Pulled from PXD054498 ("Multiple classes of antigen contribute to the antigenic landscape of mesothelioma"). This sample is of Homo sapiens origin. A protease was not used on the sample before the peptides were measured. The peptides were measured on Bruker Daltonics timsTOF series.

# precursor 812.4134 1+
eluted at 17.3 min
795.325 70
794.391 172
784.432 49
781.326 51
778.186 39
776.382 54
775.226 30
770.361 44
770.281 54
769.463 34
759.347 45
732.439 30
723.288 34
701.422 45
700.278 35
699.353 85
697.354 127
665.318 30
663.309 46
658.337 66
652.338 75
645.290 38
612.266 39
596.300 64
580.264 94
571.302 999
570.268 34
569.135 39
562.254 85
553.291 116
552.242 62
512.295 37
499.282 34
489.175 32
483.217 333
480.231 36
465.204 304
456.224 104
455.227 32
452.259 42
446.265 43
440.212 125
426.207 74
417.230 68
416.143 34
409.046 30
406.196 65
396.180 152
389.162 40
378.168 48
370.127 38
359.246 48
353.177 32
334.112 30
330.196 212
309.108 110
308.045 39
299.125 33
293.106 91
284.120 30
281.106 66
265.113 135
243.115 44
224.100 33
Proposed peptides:
1) GPSPGSPTL (0.99)
PTMs: none
Precursor mass error: -1.8 ppm
Intensity explained: 55%
Bond coverage: 5 of 8
From protein: Tensin-3 (TNS3, Q68CZ2)
Location: 685-693
Organism: Homo sapiens
Order not shown by the fragments: G1-P2, P4-G5, T8-L9
Labelled peaks: 330.196 y3 | 378.168 b5-18 | 396.180 b5 | 417.230 y4 | 440.212 PGSPT internal | 455.227 a6 | 456.224 y5-18 | 465.204 b6-18 | 483.217 b6 | 553.291 y6-18 | 562.254 b7-18 | 571.302 y6 | 580.264 b7 | 658.337 y7 | 663.309 b8-18 | 794.391 precursor-18